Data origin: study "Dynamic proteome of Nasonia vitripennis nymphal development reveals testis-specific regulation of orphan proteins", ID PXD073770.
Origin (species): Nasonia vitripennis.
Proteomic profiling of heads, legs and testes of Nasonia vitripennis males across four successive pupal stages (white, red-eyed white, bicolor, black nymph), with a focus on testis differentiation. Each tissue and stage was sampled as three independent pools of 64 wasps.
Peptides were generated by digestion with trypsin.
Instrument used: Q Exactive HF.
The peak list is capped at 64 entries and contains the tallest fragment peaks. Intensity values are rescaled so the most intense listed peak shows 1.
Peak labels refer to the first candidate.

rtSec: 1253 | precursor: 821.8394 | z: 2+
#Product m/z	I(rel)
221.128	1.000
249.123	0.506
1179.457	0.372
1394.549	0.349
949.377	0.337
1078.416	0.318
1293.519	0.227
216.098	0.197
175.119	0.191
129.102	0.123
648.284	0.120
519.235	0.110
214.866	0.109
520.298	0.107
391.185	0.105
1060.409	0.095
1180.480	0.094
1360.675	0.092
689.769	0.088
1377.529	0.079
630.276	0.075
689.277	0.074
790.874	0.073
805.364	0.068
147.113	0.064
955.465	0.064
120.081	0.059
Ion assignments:
120.081: imm(F)
129.102: y1-H2O
147.113: y1
216.098: int. TN
221.128: a2
249.123: b2
391.185: y3
519.235: y4
630.276: y5-H2O
648.284: y5
689.277: y12-NH3++
949.377: y8
1060.409: y9-H2O
1078.416: y9
1179.457: y10
1293.519: y11
1377.529: y12-NH3
1394.549: y12
Sequences that fit:
  TFTNTEEGDEQDEK	0.99
Modified residues: none | Molecular formula: C66H99N17O32 | Calculated monoisotopic mass: 1641.6642 Da | Mass error: +0.0 ppm | Explained intensity: 83% | Backbone bonds with an ion: 9 of 13 | Observed mass: 1641.664 Da